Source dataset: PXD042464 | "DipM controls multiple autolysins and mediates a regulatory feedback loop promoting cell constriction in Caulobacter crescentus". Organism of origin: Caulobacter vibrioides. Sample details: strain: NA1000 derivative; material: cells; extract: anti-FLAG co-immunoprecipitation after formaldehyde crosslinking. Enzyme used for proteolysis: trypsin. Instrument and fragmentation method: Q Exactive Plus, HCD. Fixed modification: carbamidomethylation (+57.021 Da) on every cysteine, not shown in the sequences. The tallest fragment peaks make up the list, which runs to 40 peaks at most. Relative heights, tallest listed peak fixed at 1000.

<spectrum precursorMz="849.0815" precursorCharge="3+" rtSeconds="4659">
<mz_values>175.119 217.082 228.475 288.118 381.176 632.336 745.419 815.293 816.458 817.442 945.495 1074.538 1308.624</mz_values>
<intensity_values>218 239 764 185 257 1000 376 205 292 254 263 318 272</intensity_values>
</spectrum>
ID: TDAANPPADISALSFEEALSQLER - 90%
Modifications: none
Elemental formula: C109H173N29O41
Intensity explained: 68%
Bond coverage: 8 of 23
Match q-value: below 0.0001
Protein: Exodeoxyribonuclease 7 small subunit (xseB, B8GXC6)
Position in protein: 2-25
Peaks accounted for: y1 (175.119) | y5 (632.336) | y6 (745.419) | y7 (816.458) | y8 (945.495) | y9 (1074.538) | b2 (217.082) | b3 (288.118) | internal-PPAD (381.176)